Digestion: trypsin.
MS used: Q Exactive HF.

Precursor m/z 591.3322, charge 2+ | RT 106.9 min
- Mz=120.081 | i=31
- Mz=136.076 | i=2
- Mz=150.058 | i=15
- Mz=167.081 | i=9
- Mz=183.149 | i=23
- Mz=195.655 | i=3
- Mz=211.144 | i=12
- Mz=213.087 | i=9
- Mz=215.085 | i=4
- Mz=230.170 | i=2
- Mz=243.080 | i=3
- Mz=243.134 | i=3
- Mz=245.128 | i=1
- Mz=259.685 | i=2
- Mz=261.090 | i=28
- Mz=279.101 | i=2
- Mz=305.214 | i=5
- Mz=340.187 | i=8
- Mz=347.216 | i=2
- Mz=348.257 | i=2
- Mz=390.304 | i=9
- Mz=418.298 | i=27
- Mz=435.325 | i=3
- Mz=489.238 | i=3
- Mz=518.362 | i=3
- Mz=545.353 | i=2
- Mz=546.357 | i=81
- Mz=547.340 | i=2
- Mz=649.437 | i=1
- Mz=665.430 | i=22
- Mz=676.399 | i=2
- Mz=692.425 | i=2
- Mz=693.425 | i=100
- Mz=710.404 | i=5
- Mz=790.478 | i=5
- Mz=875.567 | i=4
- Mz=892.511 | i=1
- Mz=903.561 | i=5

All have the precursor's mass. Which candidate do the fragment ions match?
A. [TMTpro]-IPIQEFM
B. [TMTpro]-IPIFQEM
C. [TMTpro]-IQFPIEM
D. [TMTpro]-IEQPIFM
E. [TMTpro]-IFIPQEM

C, i.e. [TMTpro]-IQFPIEM.

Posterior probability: 99%
Matched peaks:
y1 +M 150.058
y2 +E 279.101
y4 +PI 489.238
b1 +[TMTpro]-I 418.298
b2 +Q 546.357
b3 +F 693.425
b4 +P 790.478
b5 +I 903.561
y2-H2O 261.090
b3-NH3 676.399
a1 390.304
a2 518.362
a3 665.430
a5 875.567
int PI-CO 183.149
int PI 211.144
int IE 243.134
int FP 245.128
int PIE 340.187
immonium F 120.081
cleaved tag 305.214